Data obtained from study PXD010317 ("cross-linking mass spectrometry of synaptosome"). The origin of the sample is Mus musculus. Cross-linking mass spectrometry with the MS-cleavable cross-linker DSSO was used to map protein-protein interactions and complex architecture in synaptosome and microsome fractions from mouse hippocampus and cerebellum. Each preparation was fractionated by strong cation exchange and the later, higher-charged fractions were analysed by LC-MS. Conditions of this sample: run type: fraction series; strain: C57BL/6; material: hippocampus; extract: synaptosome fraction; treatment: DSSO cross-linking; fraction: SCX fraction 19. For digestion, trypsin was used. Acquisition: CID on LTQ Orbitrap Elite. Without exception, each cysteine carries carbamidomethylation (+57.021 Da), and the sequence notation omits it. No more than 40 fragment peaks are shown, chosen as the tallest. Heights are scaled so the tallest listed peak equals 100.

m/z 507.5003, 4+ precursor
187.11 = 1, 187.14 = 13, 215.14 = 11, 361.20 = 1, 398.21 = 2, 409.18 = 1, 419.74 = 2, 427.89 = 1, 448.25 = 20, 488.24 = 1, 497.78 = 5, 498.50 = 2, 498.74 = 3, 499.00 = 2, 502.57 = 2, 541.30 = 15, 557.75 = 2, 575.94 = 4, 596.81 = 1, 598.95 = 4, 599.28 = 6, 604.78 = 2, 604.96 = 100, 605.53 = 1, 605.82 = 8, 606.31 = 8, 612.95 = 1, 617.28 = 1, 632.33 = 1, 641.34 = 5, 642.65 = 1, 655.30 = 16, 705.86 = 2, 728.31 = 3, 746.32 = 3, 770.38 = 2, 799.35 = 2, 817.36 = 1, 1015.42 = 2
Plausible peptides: {"TLSGEEEAESVGVSSRHPR": "99%"}
Chemical formula: C82H135N27O33
Bonds covered: 11 of 18
Source protein: BLOC-1-related complex subunit 6 (Borcs6, Q9D6W8)
Taxon: Mus musculus
Measured neutral mass: 2025.972 Da
Residues whose order the peaks leave open: G4-E5, V13-R19
Explained peaks:
ion	m/z
y7²⁺	419.74
y8²⁺	448.25
y9²⁺	497.78
y10²⁺	541.30
y10³⁺	361.20
y11²⁺	605.82
y12²⁺	641.34
y12³⁺	427.89
y13²⁺	705.86
y14²⁺	770.38
y16³⁺	575.94
y17³⁺	604.96
y18³⁺	642.65
b2	215.14
b5	488.24
b6	617.28
b7	746.32
b8	817.36
y11-H2O²⁺	596.81
y12-H2O²⁺	632.33
b7-H2O	728.31
b8-H2O	799.35
b10-H2O	1015.42
a2	187.14
internal SV	187.11